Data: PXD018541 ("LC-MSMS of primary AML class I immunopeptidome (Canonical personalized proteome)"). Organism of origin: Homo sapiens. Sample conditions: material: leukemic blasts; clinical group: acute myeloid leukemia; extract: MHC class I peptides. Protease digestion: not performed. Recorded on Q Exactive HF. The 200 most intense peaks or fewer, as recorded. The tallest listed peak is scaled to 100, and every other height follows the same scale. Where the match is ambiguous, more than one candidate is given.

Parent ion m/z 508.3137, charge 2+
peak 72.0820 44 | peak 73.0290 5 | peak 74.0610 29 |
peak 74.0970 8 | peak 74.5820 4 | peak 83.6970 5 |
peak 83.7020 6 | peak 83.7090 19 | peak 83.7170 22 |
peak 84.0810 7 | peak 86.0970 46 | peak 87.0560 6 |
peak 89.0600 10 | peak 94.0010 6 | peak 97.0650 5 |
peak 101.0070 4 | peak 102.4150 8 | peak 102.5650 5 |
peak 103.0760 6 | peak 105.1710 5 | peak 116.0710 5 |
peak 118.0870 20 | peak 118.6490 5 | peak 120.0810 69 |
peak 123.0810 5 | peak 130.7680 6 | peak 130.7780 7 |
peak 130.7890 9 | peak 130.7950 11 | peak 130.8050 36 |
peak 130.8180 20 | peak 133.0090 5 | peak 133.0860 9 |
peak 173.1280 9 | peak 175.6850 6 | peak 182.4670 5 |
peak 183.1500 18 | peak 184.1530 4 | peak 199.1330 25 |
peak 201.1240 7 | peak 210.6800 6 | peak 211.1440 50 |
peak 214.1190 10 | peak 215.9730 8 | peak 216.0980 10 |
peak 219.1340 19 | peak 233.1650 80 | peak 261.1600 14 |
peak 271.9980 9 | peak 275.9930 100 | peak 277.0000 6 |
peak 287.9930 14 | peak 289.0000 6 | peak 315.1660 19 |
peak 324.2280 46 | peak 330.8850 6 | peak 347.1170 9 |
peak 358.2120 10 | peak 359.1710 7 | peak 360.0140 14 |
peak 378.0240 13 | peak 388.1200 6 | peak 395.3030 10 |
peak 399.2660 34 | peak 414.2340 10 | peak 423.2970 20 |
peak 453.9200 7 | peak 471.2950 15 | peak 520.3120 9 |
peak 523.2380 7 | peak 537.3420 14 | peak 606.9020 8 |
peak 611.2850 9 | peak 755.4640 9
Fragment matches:
mz,ion
233.17,a2
120.08,imm F
324.23,int LPL
86.10,imm L/I
72.08,imm V
74.06,imm T
423.30,int PLIV
118.09,y1
219.13,y2
315.17,y3-H2O
471.30,b4
261.16,b2
537.34,int PLIVN
414.23,y4-H2O
358.21,b3
755.46,y7
201.12,y2-H2O
87.06,imm N
Peptide: FLPLIVNTV [fairly confident, 85%] / anything else [doubtful, 15%]
Modifications: none
Calculated monoisotopic mass: 1014.6114 Da
Precursor mass error: +1.5 ppm
Explained intensity: 42%
Bond coverage: 5 of 8
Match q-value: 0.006
From protein: Intermembrane lipid transfer protein VPS13C (VPS13C, Q709C8)
Protein's organism: Homo sapiens
Order not fixed by the main ion series: F1-L2, I5-N7